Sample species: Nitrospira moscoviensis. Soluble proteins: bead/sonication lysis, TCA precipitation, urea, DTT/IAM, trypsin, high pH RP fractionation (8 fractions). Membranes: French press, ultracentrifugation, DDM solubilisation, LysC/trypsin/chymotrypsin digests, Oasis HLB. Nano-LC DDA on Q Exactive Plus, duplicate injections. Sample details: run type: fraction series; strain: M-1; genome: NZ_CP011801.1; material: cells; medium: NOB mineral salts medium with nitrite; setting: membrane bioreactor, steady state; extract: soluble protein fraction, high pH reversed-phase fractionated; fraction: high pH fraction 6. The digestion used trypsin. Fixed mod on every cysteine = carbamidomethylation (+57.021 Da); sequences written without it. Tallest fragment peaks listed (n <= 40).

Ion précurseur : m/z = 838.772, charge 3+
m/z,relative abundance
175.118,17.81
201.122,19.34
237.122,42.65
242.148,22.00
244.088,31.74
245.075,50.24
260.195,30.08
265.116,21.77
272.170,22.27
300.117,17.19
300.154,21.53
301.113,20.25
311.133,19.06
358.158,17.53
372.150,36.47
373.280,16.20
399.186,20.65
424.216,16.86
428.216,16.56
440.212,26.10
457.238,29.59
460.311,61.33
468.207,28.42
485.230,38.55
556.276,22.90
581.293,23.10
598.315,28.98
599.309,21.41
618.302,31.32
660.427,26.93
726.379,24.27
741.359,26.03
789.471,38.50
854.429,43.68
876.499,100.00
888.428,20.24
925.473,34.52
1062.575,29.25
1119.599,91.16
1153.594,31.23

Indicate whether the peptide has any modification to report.
No modification to report.

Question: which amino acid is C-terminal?
Lysine (K).

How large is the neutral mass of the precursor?
2513.294 Da [(m/z − 1.00728) × 3].

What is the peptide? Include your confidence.
AGDQILQQAIDELGWSETVSLIK
Match probability: 0.99

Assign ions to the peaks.
y2 260.195, y3 373.280, y4 460.311, y6 660.427, y7 789.471, y8 876.499, y9 1062.575, y10 1119.599, b4 372.150, b5 485.230, b6 598.315, b7 726.379, b8 854.429, b9 925.473, b11 1153.594, b5-NH3 468.207, b6-NH3 581.293, a5 457.238, int(TV) 201.122, int(QI) 242.148, int(DE) 245.075, int(AID) 300.154, int(GDQ) 301.113, int(IDE) 358.158, int(QAID) 428.216

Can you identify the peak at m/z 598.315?
The identity of the m/z 598.315 peak is b6: the first 6 residues (AGDQIL), charge 1+.

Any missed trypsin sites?
No, none.

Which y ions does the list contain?
y2, y3, y4, y6, y7, y8, y9 and y10.

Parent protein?
Pup--protein ligase (NITMOv2_0805, A0A0K2G8H4), residues 98 to 120.